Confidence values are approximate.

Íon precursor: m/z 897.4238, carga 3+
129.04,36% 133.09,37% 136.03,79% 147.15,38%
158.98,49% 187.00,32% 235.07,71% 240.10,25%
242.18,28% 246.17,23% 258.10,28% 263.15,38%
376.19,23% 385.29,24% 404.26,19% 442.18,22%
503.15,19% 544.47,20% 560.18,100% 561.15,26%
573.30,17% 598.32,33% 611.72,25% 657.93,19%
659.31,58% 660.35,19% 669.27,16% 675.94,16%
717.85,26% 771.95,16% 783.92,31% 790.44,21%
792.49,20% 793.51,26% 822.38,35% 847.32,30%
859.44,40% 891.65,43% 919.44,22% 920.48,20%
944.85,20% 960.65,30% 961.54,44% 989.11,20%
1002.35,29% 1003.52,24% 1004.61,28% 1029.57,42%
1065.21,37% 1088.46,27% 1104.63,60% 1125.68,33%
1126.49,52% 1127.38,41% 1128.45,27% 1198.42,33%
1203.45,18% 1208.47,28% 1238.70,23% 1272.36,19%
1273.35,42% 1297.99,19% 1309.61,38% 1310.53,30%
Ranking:
#1 DAEGMEHHVSEETLDAFRLFTQK (0.99)
Calculated mass: 2689.2442 Da
Error: +2.0 ppm
Share of listed intensity explained: 24%
Backbone bonds with an ion: 10 of 22
Observed mass: 2689.250 Da
Peak assignments: 129.04 (y1-H2O), 147.15 (y1), 158.98 (a2), 187.00 (b2), 258.10 (y2-NH3), 376.19 (y3), 611.72 (b11^2+), 790.44 (y13-H2O^2+), 792.49 (y6), 859.44 (y22^3+), 891.65 (parent-H2O^3+), 1029.57 (y17^2+), 1125.68 (y9), 1208.47 (b21^2+), 1238.70 (y10)

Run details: Proteolytic enzyme: trypsin. MS/MS on Orbitrap Fusion, fragmentation by HCD. Low-resolution MS/MS; allow 0.5 m/z on fragment masses.